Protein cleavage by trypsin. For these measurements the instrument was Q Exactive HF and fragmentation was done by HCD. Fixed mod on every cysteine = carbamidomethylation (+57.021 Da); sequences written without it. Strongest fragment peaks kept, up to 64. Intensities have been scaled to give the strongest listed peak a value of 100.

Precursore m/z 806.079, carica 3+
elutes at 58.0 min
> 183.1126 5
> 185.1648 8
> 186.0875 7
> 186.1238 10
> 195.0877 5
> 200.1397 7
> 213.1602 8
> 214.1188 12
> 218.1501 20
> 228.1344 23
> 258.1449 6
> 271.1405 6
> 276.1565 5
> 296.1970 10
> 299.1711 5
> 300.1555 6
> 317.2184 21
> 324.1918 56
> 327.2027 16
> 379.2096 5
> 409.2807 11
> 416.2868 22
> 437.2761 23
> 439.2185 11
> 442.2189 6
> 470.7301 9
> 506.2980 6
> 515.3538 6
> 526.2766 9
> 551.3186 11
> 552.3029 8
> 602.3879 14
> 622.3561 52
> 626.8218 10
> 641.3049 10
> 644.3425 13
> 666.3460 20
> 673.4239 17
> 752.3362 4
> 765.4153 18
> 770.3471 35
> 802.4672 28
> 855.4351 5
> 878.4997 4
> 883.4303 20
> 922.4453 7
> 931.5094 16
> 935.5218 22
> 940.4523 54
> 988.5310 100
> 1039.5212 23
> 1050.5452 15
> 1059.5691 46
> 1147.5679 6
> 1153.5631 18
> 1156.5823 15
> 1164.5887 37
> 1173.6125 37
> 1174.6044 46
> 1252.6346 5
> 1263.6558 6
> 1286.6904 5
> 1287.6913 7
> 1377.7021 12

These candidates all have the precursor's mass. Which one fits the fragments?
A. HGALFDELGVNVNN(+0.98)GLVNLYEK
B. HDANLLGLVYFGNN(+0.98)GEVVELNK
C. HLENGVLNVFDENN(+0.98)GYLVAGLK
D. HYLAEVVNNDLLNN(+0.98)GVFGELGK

Final answer: A, HGALFDELGVNVNN(+0.98)GLVNLYEK. Totals of matched b and y ions: 24 for A, 0 for B, 2 for C and 1 for D.

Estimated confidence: 99%
Identified fragments:
276.1565,y2
439.2185,y3
552.3029,y4
666.3460,y5
765.4153,y6
878.4997,y7
935.5218,y8
1050.5452,y9
1164.5887,y10
1263.6558,y11
1377.7021,y12
195.0877,b2
379.2096,b4
526.2766,b5
641.3049,b6
770.3471,b7
883.4303,b8
442.2189,b8(2+)
940.4523,b9
470.7301,b9(2+)
1039.5212,b10
1153.5631,b11
1252.6346,b12
626.8218,b12(2+)
258.1449,y2-18
1147.5679,y10-17
752.3362,b7-18
922.4453,b9-18
855.4351,a8
271.1405,internal GVN
300.1555,internal ELG
327.2027,internal LVN